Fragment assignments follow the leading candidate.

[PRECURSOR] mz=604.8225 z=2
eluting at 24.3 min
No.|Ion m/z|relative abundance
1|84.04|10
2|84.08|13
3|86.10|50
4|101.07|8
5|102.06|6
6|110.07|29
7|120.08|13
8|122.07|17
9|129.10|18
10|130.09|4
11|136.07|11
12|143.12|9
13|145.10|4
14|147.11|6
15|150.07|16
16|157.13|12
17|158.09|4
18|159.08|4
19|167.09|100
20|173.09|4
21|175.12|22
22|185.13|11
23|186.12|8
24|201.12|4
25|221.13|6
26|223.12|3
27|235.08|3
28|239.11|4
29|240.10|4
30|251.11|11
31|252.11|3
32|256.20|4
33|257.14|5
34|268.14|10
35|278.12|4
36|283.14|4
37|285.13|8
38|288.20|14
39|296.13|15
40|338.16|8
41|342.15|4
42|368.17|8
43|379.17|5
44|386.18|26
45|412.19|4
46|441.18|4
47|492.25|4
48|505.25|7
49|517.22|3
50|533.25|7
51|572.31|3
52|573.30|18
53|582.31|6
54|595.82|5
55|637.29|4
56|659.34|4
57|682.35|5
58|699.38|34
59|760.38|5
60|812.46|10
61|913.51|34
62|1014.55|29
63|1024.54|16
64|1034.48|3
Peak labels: {"y(1) +R": 175.12, "y(2) +L": 288.20, "y(6)": 699.38, "y(7) +L": 812.46, "y(8) +T": 913.51, "y(9) +T": 1014.55, "b(2) +H(+57.02)T": 296.13, "y(1)-NH3": 158.09, "y(6)-NH3": 682.35, "b(2)-H2O": 278.12, "b(3)-H2O": 379.17, "b(4)-H2O": 492.25, "a(1)": 167.09, "a(2)": 268.14, "p-H2O++": 595.82, "int(PGQ)": 283.14, "immonium E-H2O": 84.04, "immonium L/I": 86.10, "immonium Q": 101.07, "immonium E": 102.06, "immonium H": 110.07}
Putative peptide: H(+57.02)TTLPGQELR 50% / (+57.02)-HTTLPGQELR 40%
Taxon: Phaeodactylum tricornutum
Measured neutral mass: 1207.630 Da

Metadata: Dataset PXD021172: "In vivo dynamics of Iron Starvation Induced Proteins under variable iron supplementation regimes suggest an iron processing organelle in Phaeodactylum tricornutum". The biological source of the sample is Phaeodactylum tricornutum. Conditions of this sample: material: cells. Enzymatic digestion was performed using trypsin. Instrument for these spectra: Q Exactive Plus.